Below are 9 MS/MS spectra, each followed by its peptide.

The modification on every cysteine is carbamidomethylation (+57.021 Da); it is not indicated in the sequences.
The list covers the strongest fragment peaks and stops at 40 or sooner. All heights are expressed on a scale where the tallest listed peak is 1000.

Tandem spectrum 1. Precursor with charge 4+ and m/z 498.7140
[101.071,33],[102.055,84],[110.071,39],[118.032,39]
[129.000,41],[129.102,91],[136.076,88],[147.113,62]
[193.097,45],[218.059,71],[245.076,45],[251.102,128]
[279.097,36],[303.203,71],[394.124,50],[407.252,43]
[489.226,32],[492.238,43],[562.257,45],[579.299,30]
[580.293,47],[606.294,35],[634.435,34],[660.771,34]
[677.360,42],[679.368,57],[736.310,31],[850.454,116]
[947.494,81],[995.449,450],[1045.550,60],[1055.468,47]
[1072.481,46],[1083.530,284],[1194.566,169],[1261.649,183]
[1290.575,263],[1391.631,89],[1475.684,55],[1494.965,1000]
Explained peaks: {"147.113": "y1 +K", "1083.530": "y9", "606.294": "y10 2+ +Q", "279.097": "b2 +DY", "394.124": "b3 +D", "129.102": "y1-H2O", "1194.566": "y10-NH3", "251.102": "a2", "101.071": "immonium Q", "102.055": "immonium E", "136.076": "immonium Y"}
Sequences that fit:
* DYDEEEQGYDSEKEKK, fairly confident, 90%
Bond coverage: 5 of 15; Stretches of unproven order: D1-Y2, G8-K15

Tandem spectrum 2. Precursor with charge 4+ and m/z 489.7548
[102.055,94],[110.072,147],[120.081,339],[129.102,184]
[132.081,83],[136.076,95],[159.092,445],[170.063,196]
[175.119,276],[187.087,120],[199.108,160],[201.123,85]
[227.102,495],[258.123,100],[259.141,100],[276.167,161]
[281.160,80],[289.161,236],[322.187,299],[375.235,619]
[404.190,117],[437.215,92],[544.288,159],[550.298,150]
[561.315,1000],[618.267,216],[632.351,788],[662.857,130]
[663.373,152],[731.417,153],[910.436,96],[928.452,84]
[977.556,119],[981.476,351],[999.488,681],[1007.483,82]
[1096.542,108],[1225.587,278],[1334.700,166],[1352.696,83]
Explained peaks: {"175.119": "y1 +R", "276.167": "y2 +T", "375.235": "y3 +V", "561.315": "y4 +W", "281.160": "y4 2+", "632.351": "y5 +A", "731.417": "y6 +V", "928.452": "b8", "999.488": "b9 +A", "1096.542": "b10 +P", "1225.587": "b11 +E", "259.141": "y2-NH3", "544.288": "y4-NH3", "289.161": "b5-H2O 2+", "910.436": "b8-H2O", "981.476": "b9-H2O", "102.055": "a1", "199.108": "PE-CO internal", "201.123": "VT internal", "227.102": "PE internal", "258.123": "AW internal", "110.072": "immonium H", "120.081": "immonium F", "159.092": "immonium W"}
Sequences that fit:
* EKTHVADFAPEVAWVTR, confident, 99%
Bond coverage: 9 of 16; Stretches of unproven order: E1-F8

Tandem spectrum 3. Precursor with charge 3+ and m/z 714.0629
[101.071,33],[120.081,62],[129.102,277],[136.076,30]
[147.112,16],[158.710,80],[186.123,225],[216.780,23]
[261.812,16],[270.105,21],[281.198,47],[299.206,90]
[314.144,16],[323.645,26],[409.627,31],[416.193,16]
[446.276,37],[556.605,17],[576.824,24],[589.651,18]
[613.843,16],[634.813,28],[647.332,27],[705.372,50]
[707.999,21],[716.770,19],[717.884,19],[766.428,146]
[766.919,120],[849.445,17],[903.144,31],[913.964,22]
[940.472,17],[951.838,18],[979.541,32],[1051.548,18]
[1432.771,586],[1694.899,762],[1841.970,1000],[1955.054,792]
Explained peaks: {"1432.771": "y12", "766.428": "y13 2+ +V", "1841.970": "y15 +FY", "1955.054": "y16 +L", "186.123": "b2 +GK", "299.206": "b3 +L", "446.276": "b4 +F", "1694.899": "b14", "281.198": "b3-H2O", "101.071": "immonium Q", "120.081": "immonium F", "136.076": "immonium Y"}
Sequences that fit:
* GKLFYVPQRPYMTLGTLR, fairly confident, 90%
Bond coverage: 6 of 17; Stretches of unproven order: G1-K2, P7-L14, G15-R18

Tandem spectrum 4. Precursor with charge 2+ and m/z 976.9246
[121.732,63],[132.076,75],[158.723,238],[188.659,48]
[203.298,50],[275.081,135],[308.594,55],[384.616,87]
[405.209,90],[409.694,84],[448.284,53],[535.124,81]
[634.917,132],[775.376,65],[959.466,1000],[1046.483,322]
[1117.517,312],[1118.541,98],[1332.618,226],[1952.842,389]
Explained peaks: {"405.209": "y3 +TER", "775.376": "y6 +PCI", "959.466": "y8 +PS", "1046.483": "y9 +S", "1117.517": "y10 +A", "1332.618": "y12 +SQ", "275.081": "b2 +NC", "1952.842": "p"}
Sequences that fit:
* NCSASTSQASPSPCITER, fairly confident, 90%
Bond coverage: 7 of 17; Stretches of unproven order: N1-C2, S3-T6, S7-Q8, P11-S12, P13-I15, T16-R18

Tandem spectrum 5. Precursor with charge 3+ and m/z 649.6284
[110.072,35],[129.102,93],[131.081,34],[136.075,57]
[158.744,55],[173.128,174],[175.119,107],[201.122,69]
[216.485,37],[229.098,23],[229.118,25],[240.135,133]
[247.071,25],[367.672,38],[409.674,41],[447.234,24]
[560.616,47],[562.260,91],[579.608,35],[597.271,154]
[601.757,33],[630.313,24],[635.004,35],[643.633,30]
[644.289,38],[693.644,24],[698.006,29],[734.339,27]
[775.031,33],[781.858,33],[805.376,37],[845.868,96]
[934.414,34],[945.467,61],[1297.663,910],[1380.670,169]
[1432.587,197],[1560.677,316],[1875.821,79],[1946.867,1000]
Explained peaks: {"175.119": "y1 +R", "597.271": "y4 +QMY", "734.339": "y5 +H", "367.672": "y5 2+", "805.376": "y6 +A", "934.414": "y7 +E", "1432.587": "y11", "1560.677": "y12 +K", "1875.821": "y15 +SVE", "240.135": "b3-H2O", "131.081": "a2", "1946.867": "p", "110.072": "immonium H", "136.075": "immonium Y"}
Sequences that fit:
* ASVEKGDYYEAHQMYR, confident, 99%
Bond coverage: 8 of 15; Stretches of unproven order: S2-E4, G6-Y9, Q13-Y15

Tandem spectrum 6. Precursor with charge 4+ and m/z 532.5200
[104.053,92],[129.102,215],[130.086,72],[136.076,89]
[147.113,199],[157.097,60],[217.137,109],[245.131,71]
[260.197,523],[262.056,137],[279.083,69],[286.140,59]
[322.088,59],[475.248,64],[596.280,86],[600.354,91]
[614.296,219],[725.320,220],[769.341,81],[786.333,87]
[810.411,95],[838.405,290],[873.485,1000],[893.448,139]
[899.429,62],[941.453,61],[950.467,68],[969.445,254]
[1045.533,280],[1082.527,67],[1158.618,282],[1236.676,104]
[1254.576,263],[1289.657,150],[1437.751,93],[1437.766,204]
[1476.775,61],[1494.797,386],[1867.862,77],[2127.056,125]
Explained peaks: {"147.113": "y1 +K", "260.197": "y2 +L", "873.485": "y7", "1045.533": "y9 +GD", "1158.618": "y10 +L", "1289.657": "y11 +M", "596.280": "b5", "725.320": "b6 +E", "838.405": "b7 +L", "969.445": "b8 +M", "1082.527": "b9 +L", "1254.576": "b11 +GD", "1867.862": "b16", "129.102": "y1-H2O", "130.086": "y1-NH3", "810.411": "a7", "941.453": "a8", "2127.056": "p", "217.137": "LM-CO internal", "245.131": "LM internal", "286.140": "LGD internal", "614.296": "PCLKD internal", "104.053": "immonium M"}
Sequences that fit:
* NSKHEELMLGDPCLKDLK, fairly confident, 90%
Bond coverage: 8 of 17; Stretches of unproven order: N1-E5, G10-D11, P12-D16

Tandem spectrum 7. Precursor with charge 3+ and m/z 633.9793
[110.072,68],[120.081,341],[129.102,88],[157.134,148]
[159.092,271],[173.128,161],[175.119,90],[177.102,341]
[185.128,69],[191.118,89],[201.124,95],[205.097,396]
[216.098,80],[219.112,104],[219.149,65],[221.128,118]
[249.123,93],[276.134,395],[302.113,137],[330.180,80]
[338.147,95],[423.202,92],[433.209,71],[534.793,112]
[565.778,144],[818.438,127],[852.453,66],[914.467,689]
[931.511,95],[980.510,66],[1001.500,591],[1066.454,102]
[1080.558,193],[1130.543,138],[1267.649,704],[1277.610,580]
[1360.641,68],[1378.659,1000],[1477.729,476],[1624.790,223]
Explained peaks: {"175.119": "y1 +R", "914.467": "y9", "1001.500": "y10 +S", "1130.543": "y11 +E", "565.778": "y11 2+", "1277.610": "y12 +F", "1378.659": "y13 +T", "1477.729": "y14 +V", "1624.790": "y15 +F", "205.097": "b2 +GF", "276.134": "b3 +A", "423.202": "b4 +F", "1360.641": "y13-H2O", "177.102": "a2", "173.128": "VT-CO internal", "191.118": "FA-CO internal", "201.124": "VT internal", "219.112": "FA internal", "221.128": "TF-CO internal", "249.123": "TF internal", "120.081": "immonium F"}
Sequences that fit:
* GFAFVTFESPADAKDAAR, confident, 99%
Bond coverage: 9 of 17; Stretches of unproven order: G1-F2, P10-A17

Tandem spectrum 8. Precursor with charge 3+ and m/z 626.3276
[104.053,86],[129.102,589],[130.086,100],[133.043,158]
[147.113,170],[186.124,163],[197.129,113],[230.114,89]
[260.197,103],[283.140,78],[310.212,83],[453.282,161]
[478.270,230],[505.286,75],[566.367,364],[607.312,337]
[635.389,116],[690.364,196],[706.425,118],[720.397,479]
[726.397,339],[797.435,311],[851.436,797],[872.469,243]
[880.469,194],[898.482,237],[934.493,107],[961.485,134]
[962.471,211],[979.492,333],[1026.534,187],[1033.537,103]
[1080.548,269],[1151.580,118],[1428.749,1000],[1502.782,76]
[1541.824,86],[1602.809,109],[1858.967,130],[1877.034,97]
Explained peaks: {"147.113": "y1 +K", "260.197": "y2 +I", "478.270": "y4 +SM", "607.312": "y5 +E", "720.397": "y6 +L", "851.436": "y7 +M", "979.492": "y8 +Q", "1080.548": "y9 +T", "1151.580": "y10 +A", "453.282": "b5", "566.367": "b6 +I", "726.397": "b7 +C", "797.435": "b8 +A", "898.482": "b9 +T", "1026.534": "b10 +Q", "129.102": "y1-H2O", "130.086": "y1-NH3", "961.485": "y8-H2O", "962.471": "y8-NH3", "1602.809": "y14-H2O", "880.469": "b9-H2O", "186.124": "GK internal", "197.129": "PV internal", "230.114": "TQ internal", "310.212": "PVI internal", "104.053": "immonium M", "133.043": "immonium C(cam)"}
Sequences that fit:
* AGKPVICATQMLESMIK, confident, 99%
Bond coverage: 11 of 16; Stretches of unproven order: A1-V5, S14-M15

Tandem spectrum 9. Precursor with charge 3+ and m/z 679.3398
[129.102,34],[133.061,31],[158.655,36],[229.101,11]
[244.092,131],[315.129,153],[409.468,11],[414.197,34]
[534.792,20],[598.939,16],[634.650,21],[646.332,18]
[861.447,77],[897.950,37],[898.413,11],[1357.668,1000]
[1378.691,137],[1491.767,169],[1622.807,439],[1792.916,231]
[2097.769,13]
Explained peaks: {"646.332": "y13 2+", "1378.691": "y14 +S", "1491.767": "y15 +I", "1622.807": "y16 +M", "861.447": "y17 2+ +V", "1792.916": "y18 +A", "244.092": "b2 +DQ", "315.129": "b3 +A", "414.197": "b4 +V"}
Sequences that fit:
* DQAVMISGESGAGKTEATKR, fairly confident, 90%
Bond coverage: 6 of 19; Stretches of unproven order: D1-Q2, G8-R20

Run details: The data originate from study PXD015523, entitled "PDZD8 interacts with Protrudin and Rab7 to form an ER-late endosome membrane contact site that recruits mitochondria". The sample was prepared from Homo sapiens. DSP-crosslinked HCT116 lysates; antibody pull-down on protein G magnetic beads, on-column trypsin digestion, C18 StageTips; 50 cm PepMap column, 140 min gradient, Q Exactive Plus, data-dependent top-10 HCD; MaxQuant/Andromeda peak lists. The peptides result from digestion with trypsin. Mass spectrometer used: Q Exactive Plus. The software merged each recognised isotope cluster into one peak at charge 1.